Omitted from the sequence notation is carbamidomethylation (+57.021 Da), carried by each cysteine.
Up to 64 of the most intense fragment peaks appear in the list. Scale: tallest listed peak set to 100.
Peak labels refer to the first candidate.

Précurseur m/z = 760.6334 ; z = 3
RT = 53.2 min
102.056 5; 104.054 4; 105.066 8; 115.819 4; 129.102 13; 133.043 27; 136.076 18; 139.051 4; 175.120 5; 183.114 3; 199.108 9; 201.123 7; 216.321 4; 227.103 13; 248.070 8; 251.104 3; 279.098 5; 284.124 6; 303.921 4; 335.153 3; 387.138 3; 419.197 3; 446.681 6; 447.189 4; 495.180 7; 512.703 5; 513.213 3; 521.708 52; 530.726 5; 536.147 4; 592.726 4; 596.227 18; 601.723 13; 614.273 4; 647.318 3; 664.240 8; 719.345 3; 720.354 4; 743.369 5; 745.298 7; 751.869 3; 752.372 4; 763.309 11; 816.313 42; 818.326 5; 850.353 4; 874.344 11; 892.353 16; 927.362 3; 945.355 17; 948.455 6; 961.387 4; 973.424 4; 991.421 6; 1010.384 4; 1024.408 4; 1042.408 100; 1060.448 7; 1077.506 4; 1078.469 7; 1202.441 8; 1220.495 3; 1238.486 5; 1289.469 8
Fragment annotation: 175.120 is y1 | 335.153 is y2 | 495.180 is y3 | 596.227 is y4 | 816.313 is y6 | 945.355 is y7 | 1042.408 is y8 | 521.708 is y8++ | 1202.441 is y9 | 601.723 is y9++ | 1289.469 is y10 | 763.309 is b6 | 892.353 is b7 | 446.681 is b7++ | 991.421 is b8 | 1238.486 is b10 | 512.703 is y8-H2O++ | 745.298 is b6-H2O | 874.344 is b7-H2O | 1060.448 is b9-H2O | 530.726 is b9-H2O++ | 102.056 is a1 | 201.123 is a2 | 199.108 is int. PE-CO | 227.103 is int. PE | 248.070 is int. SC | 284.124 is int. PEG | 447.189 is int. MEVS | 536.147 is int. CDME | 104.054 is immonium M | 133.043 is immonium C(cam) | 136.076 is immonium Y
Proposed peptides: {"EVKCDMEVSCPEGYTCCR": 0.99}
PTMs: only the fixed ones
Chemical formula: C89H142N26O34S5
Intensity explained: 76%
Backbone bonds with an ion: 11 of 17
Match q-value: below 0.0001
From protein: Progranulin (Grn, P28798)
Position in protein: 279-296
Protein's organism: Mus musculus
Observed mass: 2278.878 Da
Stretches of unproven order: E1-M6, G13-Y14

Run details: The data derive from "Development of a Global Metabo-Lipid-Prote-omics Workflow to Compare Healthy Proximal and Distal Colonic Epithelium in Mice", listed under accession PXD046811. The sample originates from Mus musculus. Sample conditions: genotype: wild type; health: healthy. Digestion of the proteins employed trypsin. MS instrument: Q Exactive HF-X | fragmentation: HCD.